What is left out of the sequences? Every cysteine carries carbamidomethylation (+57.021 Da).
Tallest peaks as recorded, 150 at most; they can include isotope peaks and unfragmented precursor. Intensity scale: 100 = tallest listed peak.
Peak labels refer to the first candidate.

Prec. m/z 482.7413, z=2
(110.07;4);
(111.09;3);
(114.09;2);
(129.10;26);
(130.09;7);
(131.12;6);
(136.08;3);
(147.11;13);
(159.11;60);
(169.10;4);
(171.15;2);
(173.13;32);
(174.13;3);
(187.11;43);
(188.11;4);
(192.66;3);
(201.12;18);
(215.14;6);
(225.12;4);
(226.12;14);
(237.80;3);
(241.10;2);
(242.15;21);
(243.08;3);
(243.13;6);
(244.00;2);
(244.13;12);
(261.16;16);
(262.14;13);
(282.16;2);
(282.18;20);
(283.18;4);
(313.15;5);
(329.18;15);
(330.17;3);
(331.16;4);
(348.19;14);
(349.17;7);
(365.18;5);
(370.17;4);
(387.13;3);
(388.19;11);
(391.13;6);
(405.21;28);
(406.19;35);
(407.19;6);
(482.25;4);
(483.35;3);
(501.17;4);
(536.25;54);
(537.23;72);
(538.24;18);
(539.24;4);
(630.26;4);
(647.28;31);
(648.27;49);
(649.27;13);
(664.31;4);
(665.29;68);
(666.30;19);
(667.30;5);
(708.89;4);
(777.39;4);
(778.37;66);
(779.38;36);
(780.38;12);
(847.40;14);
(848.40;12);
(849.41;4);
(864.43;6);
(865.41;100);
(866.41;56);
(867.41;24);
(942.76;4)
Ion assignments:
147.11  y1 +K
262.14  y2 +N[+0.9840]
349.17  y3 +S
406.19  y4 +G
537.23  y5 +M
665.29  y6 +Q
778.37  y7 +L
865.41  y8 +S
187.11  b2 +VS
129.10  y1-H2O
130.09  y1-NH3
244.13  y2-H2O
331.16  y3-H2O
388.19  y4-H2O
647.28  y6-H2O
648.27  y6-NH3
847.40  y8-H2O
169.10  b2-H2O
282.18  b3-H2O
159.11  a2
173.13  int(SL-CO)
201.12  int(SL)
242.15  int(LQ)
329.18  int(SLQ)
391.13  int(MGSN[+0.9840])
174.13  int(SL-CO) M+1
188.11  b2 M+1
283.18  b3-H2O M+1
407.19  y4 M+1
538.24  y5 M+1
649.27  y6-NH3 M+1
666.30  y6 M+1
667.30  y6 M+2
779.38  y7 M+1
780.38  y7 M+2
848.40  y8-H2O M+1
849.41  y8-H2O M+2
866.41  y8 M+1
Candidates, best first:
1. VSLQMGSN[+0.9840]K	probable
Mods: deamidation on N8 | Theoretical neutral mass: 963.4695 Da | Matched intensity: 78% | Bond coverage: 8 of 8 | From protein: Calponin-1 (CNN1, P51911) | Protein positions: 243-251

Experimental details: Source organism: Homo sapiens. Fragmentation was carried out by HCD.